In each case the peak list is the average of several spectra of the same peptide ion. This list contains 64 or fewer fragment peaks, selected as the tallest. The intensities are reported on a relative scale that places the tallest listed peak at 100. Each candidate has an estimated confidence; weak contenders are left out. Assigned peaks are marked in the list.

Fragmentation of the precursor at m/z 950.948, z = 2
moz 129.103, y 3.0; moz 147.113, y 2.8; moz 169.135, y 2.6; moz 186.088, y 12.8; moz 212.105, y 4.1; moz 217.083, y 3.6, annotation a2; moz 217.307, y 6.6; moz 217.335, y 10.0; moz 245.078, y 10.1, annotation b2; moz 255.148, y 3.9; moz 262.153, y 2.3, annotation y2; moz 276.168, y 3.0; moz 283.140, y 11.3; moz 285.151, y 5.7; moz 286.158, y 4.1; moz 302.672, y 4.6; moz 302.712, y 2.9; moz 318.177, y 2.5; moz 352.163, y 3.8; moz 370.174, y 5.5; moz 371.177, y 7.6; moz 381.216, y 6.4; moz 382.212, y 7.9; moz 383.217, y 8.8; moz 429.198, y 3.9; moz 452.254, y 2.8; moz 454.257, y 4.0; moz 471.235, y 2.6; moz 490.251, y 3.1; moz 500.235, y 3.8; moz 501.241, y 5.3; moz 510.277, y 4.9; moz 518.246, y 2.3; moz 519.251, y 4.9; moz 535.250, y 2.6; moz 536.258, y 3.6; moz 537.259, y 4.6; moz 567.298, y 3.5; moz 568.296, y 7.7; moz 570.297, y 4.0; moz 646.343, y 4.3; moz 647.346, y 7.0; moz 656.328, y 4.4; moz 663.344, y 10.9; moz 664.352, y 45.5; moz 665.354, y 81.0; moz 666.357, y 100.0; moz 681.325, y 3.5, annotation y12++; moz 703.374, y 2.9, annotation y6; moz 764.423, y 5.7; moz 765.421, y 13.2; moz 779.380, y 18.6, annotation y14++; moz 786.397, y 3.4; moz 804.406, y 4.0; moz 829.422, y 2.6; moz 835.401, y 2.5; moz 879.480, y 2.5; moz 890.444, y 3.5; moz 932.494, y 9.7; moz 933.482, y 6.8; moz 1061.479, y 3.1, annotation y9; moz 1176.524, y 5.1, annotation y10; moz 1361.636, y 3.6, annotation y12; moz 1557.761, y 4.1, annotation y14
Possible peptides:
1) DEVPVGKDENDNVEVSR (prob. 0.90)
Chemical formula: C77H125N23O33 | Monoisotopic mass: 1899.8810 Da | Share of listed intensity explained: 10% | Backbone bonds with an ion: 7 of 16

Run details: The sample was taken from Escherichia coli. Fragmentation technique: HCD.